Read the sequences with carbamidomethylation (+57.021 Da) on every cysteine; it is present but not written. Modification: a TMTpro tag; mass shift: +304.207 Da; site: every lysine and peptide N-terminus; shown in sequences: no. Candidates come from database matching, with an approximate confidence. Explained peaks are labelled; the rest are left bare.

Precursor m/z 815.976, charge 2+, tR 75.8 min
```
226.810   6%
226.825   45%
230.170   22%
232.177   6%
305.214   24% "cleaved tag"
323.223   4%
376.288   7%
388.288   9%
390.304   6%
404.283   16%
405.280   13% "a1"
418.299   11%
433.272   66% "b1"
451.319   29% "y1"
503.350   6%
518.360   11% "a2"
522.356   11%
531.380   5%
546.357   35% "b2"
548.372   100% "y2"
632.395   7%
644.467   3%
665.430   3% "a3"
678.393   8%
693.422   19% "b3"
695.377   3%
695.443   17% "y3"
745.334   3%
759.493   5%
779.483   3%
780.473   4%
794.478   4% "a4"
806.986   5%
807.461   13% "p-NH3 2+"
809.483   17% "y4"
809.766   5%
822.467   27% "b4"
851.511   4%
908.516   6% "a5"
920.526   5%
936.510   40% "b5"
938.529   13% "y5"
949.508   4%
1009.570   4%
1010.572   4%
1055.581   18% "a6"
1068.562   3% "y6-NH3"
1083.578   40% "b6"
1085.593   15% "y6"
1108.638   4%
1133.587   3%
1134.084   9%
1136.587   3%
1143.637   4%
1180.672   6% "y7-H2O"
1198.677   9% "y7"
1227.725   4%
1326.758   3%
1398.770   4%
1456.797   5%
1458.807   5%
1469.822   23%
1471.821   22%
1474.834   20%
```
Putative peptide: QIFENFPK (99%)
PTMs: only the fixed ones | Formula: C65[13C]14H121N13[15N]4O19 | Calculated monoisotopic mass: 1629.9376 Da | Explained intensity: 61% | Backbone bonds with an ion: 7 of 7 | From protein: UDP-N-acetylmuramate--L-alanine ligase (murC, P61676) | Protein positions: 223-230 | Organism: Bdellovibrio bacteriovorus | Neutral mass: 1629.937 Da

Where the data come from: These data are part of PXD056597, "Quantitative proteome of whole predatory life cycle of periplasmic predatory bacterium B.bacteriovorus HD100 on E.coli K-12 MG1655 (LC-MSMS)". The sample is from Bdellovibrio bacteriovorus HD100. The digestion used trypsin. MS instrument: Orbitrap Fusion Lumos.